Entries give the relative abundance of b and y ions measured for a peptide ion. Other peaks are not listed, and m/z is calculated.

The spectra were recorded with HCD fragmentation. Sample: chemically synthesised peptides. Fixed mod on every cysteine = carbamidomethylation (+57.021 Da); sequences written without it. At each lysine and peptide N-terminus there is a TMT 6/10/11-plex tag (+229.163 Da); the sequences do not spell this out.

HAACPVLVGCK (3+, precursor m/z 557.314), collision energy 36
219.637  30 b(2) 2+
255.155  50 b(3) 2+
268.657  50 y(2) 2+
297.168  10 y(3) 2+
335.171  530 b(4) 2+
367.229  60 b(1)
376.276  240 y(1)
383.697  130 b(5) 2+
433.231  330 b(6) 2+
438.266  100 b(2)
489.773  10 b(7) 2+
509.303  290 b(3)
536.306  230 y(2)
593.328  1000 y(3)
669.334  730 b(4)
692.396  530 y(4)
766.387  10 b(5)
805.480  310 y(5)
865.455  190 b(6)
904.549  10 y(6)
978.539  70 b(7)

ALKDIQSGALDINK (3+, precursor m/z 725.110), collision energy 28
301.207  70 b(1)
376.276  140 y(1)
386.278  60 b(3) 2+
414.291  40 b(2)
443.792  1000 b(4) 2+
490.319  300 y(2)
500.334  290 b(5) 2+
564.363  480 b(6) 2+
603.403  480 y(3)
607.879  240 b(7) 2+
636.390  200 b(8) 2+
671.908  590 b(9) 2+
718.430  410 y(4)
728.450  530 b(10) 2+
785.964  810 b(11) 2+
831.514  180 y(5)
842.506  190 b(12) 2+
880.520  20 y(12) 2+
886.576  50 b(4)
899.527  70 b(13) 2+
902.551  50 y(6)
937.062  70 y(13) 2+
959.572  80 y(7)
1046.604  130 y(8)
1287.747  100 y(10)

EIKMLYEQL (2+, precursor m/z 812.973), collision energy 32
132.102  20 y(1)
260.160  100 y(2)
359.213  190 b(1)
389.203  30 y(3)
472.297  80 b(2)
480.801  210 b(4) 2+
537.343  590 b(5) 2+
552.266  10 y(4)
618.875  510 b(6) 2+
683.396  1000 b(7) 2+
747.426  850 b(8) 2+
829.555  70 b(3)
960.595  70 b(4)
1073.679  100 b(5)
1153.649  60 y(7)
1236.743  70 b(6)
1266.733  50 y(8)
1365.785  80 b(7)

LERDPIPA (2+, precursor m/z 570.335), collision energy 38
187.108  1000 y(2)
343.254  40 b(1)
372.216  710 b(4) 2+
397.245  20 y(4)
420.742  170 b(5) 2+
472.297  70 b(2)
477.285  240 b(6) 2+
525.811  60 b(7) 2+
628.398  30 b(3)
668.373  30 y(6)
743.425  100 b(4)
797.415  30 y(7)
840.478  30 b(5)
953.562  140 b(6)

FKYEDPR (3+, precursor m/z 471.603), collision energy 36
175.119  340 y(1)
272.172  1000 y(2)
367.752  20 b(2) 2+
377.239  30 b(1)
449.284  30 b(3) 2+
513.805  90 b(4) 2+
571.318  620 b(5) 2+

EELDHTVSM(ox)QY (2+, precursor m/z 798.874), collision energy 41
182.081  20 y(1)
310.140  10 y(2)
359.213  60 b(1)
427.216  200 b(5) 2+
477.740  100 b(6) 2+
488.255  180 b(2)
601.339  100 b(3)
716.366  1000 b(4)
853.425  90 b(5)
954.473  30 b(6)

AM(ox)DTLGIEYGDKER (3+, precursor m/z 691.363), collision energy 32
175.119  477 y(1)
301.207  159 b(1)
304.162  45 y(2)
331.213  1000 y(3) 2+
388.727  57 y(4) 2+
417.238  57 y(5) 2+
448.243  45 b(2)
498.769  841 y(6) 2+
563.270  284 b(3)
619.833  68 y(8) 2+
648.343  193 y(9) 2+
704.885  227 y(10) 2+
755.409  875 y(11) 2+
776.446  34 y(4)
777.401  102 b(5)
812.923  205 y(12) 2+
833.468  159 y(5)
834.423  307 b(6)
884.963  23 b(12) 2+
886.440  91 y(13) 2+
947.507  80 b(7)
949.484  239 b(13) 2+
996.531  148 y(6)
1076.550  170 b(8)
1125.574  159 y(7)
1238.658  23 y(8)
1295.679  125 y(9)
1408.763  23 y(10)
1411.661  91 b(11)

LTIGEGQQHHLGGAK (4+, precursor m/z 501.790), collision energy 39
343.254  350 b(1)
376.276  600 y(1)
406.253  160 y(6) 2+
421.237  40 y(10) 3+
444.302  1000 b(2)
447.313  90 y(2)
474.782  110 y(7) 2+
504.334  210 y(3)
538.812  30 y(8) 2+
557.386  200 b(3)
561.356  820 y(4)
614.407  380 b(4)
631.352  220 y(10) 2+
674.440  330 y(5)
724.384  150 y(12) 2+
743.450  130 b(5)
800.472  70 b(6)
811.499  210 y(6)
948.558  30 y(7)
1056.589  30 b(8)